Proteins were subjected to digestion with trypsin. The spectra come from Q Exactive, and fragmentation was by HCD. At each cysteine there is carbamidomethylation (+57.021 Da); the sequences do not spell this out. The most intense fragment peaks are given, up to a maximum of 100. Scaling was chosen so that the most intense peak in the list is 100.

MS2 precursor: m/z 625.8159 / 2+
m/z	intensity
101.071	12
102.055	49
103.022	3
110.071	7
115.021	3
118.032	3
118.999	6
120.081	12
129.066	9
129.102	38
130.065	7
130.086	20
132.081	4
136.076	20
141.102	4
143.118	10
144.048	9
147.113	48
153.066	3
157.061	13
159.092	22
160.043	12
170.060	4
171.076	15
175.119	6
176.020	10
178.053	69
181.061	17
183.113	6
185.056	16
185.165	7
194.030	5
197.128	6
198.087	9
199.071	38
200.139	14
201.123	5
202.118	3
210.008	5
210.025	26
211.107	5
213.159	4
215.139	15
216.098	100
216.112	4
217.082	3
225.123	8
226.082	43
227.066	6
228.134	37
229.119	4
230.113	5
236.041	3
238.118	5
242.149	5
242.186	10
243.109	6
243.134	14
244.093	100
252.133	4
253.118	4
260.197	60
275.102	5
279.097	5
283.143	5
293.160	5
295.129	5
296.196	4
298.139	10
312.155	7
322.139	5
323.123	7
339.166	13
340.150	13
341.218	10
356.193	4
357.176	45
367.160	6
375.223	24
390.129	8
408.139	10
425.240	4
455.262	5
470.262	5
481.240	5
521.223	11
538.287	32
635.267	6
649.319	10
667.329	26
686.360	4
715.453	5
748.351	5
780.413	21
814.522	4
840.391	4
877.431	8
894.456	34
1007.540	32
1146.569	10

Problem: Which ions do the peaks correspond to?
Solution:
ion	m/z
immonium E	102.06
y1-18	129.10
y1-17	130.09
immonium Y	136.08
y1	147.11
int LN-28	200.14
int DL-28	201.12
int EL-28	215.14
a2	216.10
int EL-18	225.12
b2-18	226.08
b2-17	227.07
int LN	228.13
int DL	229.12
y2-18	242.19
int EL	243.13
b2	244.09
y2	260.20
int YD	279.10
b3-18	339.17
b3-17	340.15
int LNL	341.22
b3	357.18
y3	375.22
int EYD-18	390.13
int EYD	408.14
int ELNL	470.26
int LEYD	521.22
y4	538.29
y5-18	649.32
y5	667.33
y6	780.41
y7-17	877.43
y7	894.46
y8	1007.54

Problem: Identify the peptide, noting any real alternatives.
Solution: NELNLEYDLK
Match confidence: 99%

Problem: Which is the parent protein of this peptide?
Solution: Receptor protein-tyrosine kinase (A0A1I8GUD0), residues 2085 to 2094 (other genes whose proteins hold it: 3).